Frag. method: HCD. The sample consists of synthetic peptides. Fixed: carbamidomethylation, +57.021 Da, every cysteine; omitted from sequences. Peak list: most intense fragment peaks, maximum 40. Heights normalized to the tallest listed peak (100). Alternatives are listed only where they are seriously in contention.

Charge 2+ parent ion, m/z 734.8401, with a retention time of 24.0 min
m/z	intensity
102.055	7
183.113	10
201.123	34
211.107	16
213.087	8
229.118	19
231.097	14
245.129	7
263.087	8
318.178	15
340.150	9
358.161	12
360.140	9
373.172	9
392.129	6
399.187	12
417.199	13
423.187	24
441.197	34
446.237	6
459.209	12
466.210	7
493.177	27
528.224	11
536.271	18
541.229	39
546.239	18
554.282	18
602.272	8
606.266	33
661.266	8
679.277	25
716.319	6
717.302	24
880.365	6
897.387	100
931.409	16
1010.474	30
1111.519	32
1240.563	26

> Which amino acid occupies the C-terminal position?
Lysine, symbol K.

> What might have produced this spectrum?
EVETLYQCQGNK
Estimated probability: 99%

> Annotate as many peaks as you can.
318.18 y3, 446.24 y4, 606.27 y5, 897.39 y7, 1010.47 y8, 1111.52 y9, 1240.56 y10, 229.12 b2, 358.16 b3, 459.21 b4, 717.30 y6-NH3, 880.37 y7-NH3, 211.11 b2-H2O, 340.15 b3-H2O, 441.20 b4-H2O, 554.28 b5-H2O, 102.06 a1, 201.12 a2, 213.09 internal ET-H2O, 231.10 internal ET

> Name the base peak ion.
That peak, m/z 897.387, is y7: the last 7 residues (YQCQGNK), charge 1+.

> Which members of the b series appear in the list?
b2, b3 and b4.